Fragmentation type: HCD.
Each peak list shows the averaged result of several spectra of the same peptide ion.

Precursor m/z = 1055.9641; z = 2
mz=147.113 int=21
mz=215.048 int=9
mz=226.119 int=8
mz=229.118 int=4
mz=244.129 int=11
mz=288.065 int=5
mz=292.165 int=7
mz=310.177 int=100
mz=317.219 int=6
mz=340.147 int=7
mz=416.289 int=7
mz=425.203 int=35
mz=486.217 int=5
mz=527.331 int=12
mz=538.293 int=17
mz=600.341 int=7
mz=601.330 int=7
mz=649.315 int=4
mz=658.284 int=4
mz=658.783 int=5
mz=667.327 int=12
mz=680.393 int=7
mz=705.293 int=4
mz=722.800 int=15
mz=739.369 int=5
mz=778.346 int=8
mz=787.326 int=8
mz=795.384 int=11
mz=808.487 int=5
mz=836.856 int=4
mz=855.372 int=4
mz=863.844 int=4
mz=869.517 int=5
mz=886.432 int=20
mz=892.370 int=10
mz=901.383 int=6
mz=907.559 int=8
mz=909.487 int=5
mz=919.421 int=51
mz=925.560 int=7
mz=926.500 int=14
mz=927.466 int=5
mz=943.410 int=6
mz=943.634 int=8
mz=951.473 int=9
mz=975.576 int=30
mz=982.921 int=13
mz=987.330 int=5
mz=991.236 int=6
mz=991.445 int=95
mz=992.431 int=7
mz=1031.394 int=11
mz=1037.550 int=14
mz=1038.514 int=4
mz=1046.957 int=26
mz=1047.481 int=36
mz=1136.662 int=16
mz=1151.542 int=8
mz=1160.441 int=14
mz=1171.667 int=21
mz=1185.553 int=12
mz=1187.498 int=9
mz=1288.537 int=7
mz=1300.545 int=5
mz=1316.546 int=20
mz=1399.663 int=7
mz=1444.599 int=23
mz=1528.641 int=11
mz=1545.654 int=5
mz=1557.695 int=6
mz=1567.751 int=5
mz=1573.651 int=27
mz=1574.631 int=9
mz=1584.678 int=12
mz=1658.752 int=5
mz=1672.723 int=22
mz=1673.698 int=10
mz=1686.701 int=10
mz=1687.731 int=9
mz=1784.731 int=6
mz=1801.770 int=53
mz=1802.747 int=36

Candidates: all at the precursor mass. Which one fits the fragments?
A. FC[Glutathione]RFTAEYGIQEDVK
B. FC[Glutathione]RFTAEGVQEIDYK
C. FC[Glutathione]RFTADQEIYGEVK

B

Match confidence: 99%
Interpreted peaks: y1+ at 147.113, y2+ at 310.177, y3+ at 425.203, y4+ at 538.293, y5+ at 667.327, y6+ at 795.384, y8+ at 951.473, y10+ at 1151.542, y12+ at 1399.663, b6+ at 1031.394, b7+ at 1160.441, b9+ at 1316.546, b9++ at 658.783, b10+ at 1444.599, b10++ at 722.800, b11+ at 1573.651, b11++ at 787.326, b12+ at 1686.701, b13+ at 1801.770, b13++ at 901.383, b14++ at 982.921, y2-H2O+ at 292.165, y5-H2O+ at 649.315, y6-NH3+ at 778.346, b13-NH3+ at 1784.731, b13-H2O++ at 892.370, a9+ at 1288.537, a11+ at 1545.654, a12+ at 1658.752, prec-H2O++ at 1046.957, prec-NH3++ at 1047.481, internal ID at 229.118, internal QEID at 486.217, b11+ isotope at 1574.631, b12+ isotope at 1687.731, b13+ isotope at 1802.747